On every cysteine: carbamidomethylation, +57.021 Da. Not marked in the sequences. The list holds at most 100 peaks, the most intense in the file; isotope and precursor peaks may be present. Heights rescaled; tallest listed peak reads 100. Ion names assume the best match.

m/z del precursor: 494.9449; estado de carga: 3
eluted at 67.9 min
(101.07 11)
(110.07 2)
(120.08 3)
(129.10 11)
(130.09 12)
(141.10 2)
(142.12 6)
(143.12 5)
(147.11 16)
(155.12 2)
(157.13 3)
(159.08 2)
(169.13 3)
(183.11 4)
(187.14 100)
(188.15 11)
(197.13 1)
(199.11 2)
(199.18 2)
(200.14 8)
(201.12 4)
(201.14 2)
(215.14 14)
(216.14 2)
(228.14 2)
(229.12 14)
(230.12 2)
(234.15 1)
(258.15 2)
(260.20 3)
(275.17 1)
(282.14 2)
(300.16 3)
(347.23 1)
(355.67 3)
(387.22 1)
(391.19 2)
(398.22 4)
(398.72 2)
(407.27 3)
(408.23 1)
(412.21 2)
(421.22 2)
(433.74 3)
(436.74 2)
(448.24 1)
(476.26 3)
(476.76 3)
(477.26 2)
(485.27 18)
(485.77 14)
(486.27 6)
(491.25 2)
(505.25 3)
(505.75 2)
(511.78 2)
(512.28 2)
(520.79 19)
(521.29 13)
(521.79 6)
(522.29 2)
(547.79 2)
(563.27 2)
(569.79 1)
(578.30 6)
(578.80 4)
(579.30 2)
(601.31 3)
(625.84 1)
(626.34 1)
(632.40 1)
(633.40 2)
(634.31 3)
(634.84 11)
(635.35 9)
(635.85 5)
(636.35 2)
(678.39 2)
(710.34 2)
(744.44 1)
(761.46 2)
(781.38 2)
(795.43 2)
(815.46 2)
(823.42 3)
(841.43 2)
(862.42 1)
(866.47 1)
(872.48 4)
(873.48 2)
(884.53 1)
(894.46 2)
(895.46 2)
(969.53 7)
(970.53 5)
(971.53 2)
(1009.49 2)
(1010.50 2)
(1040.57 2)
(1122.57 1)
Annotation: 147.11 [y1]; 260.20 [y2]; 407.27 [y3]; 678.39 [y5]; 815.46 [y6]; 872.48 [y7]; 436.74 [y7^2]; 969.53 [y8]; 485.27 [y8^2]; 1040.57 [y9]; 520.79 [y9^2]; 578.30 [y10^2]; 634.84 [y11^2]; 215.14 [b2]; 129.10 [y1-18]; 130.09 [y1-17]; 476.26 [y8-18^2]; 476.76 [y8-17^2]; 511.78 [y9-18^2]; 569.79 [y10-17^2]; 625.84 [y11-18^2]; 197.13 [b2-18]; 187.14 [a2]; 201.12 [ID-28 internal]; 229.12 [ID internal]; 300.16 [IDA internal]; 563.27 [PGHRD internal]; 710.34 [PGHRDF internal]; 110.07 [imm H]; 120.08 [imm F]; 188.15 [a2 iso1]; 216.14 [b2 iso1]; 230.12 [ID internal iso1]; 477.26 [y8-17^2 iso1]; 485.77 [y8^2 iso1]; 486.27 [y8^2 iso2]; 512.28 [y9-18^2 iso1]; 521.29 [y9^2 iso1]; 521.79 [y9^2 iso2]; 522.29 [y9^2 iso3]; 578.80 [y10^2 iso1]; 579.30 [y10^2 iso2]; 626.34 [y11-18^2 iso1]; 635.35 [y11^2 iso1]; 635.85 [y11^2 iso2]; 636.35 [y11^2 iso3]; 873.48 [y7 iso1]; 970.53 [y8 iso1]; 971.53 [y8 iso2]
Top hit: TIIDAPGHRDFIK - near certain, 99%
Precursor error: +9.3 ppm | Stretches of unproven order: T1-I2, R9-D10

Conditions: Sample origin: Homo sapiens. Conditions of this sample: method: Q Exactive, LC-MS/MS. Frag. method: HCD.